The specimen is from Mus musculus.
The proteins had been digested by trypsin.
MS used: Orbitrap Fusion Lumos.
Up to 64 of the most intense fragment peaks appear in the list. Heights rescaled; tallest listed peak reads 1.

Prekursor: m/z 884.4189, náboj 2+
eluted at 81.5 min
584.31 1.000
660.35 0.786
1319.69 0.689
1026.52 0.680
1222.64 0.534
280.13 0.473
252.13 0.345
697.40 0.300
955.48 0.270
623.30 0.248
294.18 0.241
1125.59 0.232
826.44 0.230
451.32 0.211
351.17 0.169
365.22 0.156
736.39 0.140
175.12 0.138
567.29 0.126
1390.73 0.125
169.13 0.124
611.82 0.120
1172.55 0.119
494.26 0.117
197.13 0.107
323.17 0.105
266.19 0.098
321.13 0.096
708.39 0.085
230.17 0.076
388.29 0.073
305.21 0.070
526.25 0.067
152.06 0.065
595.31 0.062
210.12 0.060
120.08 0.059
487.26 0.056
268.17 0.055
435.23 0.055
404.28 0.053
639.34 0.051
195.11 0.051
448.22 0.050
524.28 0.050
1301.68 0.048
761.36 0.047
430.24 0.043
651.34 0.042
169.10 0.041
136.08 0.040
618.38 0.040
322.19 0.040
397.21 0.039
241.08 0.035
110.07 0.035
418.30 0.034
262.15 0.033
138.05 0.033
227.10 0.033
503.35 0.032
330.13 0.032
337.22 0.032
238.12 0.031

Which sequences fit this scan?
[Acetyl]-AS[Phospho]PAPPVAEELPGPASR
Confidence: 0.99

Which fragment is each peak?
169.10  internal PA
169.13  internal PV-CO
175.12  y1
195.11  internal PP
197.13  internal PV
252.13  internal PGP
262.15  y2
268.17  internal PVA
280.13  b3-H3PO4
294.18  internal PPV
323.17  internal PGPA
330.13  internal AEE
351.17  b4-H3PO4
365.22  internal APPV
397.21  internal PVAE
430.24  y4
448.22  b5-H3PO4
487.26  y5
494.26  internal PPVAE
526.25  internal PVAEE
567.29  y6-NH3
584.31  y6
611.82  y12++
623.30  internal PPVAEE
639.34  internal PVAEEL
651.34  y13-H2O++
660.35  y13++
697.40  y7
826.44  y8
955.48  y9
1026.52  y10
1125.59  y11
1222.64  y12
1301.68  y13-H2O
1319.69  y13
1390.73  y14